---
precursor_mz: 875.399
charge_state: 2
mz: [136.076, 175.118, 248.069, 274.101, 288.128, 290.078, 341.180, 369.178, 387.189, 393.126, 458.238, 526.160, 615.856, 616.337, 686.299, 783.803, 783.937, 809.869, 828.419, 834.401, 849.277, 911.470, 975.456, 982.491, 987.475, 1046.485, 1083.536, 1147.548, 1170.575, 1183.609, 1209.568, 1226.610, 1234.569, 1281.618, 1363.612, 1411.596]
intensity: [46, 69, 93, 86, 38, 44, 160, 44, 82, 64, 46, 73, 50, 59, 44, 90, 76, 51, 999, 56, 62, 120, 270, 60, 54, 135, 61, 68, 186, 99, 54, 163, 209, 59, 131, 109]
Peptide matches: {"ESGLESTAM[Oxidation]PDLEQAR": "confident, 99%"}
Chemical formula: C70H116N20O30S
Matched intensity: 61%
Stretches of unproven order: E1-G3, P10-D11, L12-A15
Labelled peaks: [(175.118, "y1"), (616.337, "y5"), (828.419, "y7"), (975.456, "y8"), (1046.485, "y9"), (1147.548, "y10"), (1234.569, "y11"), (1363.612, "y12"), (274.101, "b3"), (387.189, "b4"), (982.491, "y9-CH4SO"), (1083.536, "y10-CH4SO"), (1170.575, "y11-CH4SO"), (369.178, "b4-H2O"), (686.299, "b7-H2O")]

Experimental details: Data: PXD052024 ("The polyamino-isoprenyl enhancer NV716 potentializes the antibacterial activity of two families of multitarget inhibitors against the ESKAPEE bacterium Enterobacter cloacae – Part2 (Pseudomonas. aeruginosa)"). The sample was sourced from Pseudomonas aeruginosa BWHPSA046. Experimental condition: strain: PAO1; material: total cell lysate; extract: streptavidin enrichment of desthiobiotin-clicked proteins. The digesting enzyme was trypsin. Note that the instrument was Q Exactive Plus. Where isotope peaks gave a fragment's charge, it was converted to its singly charged m/z.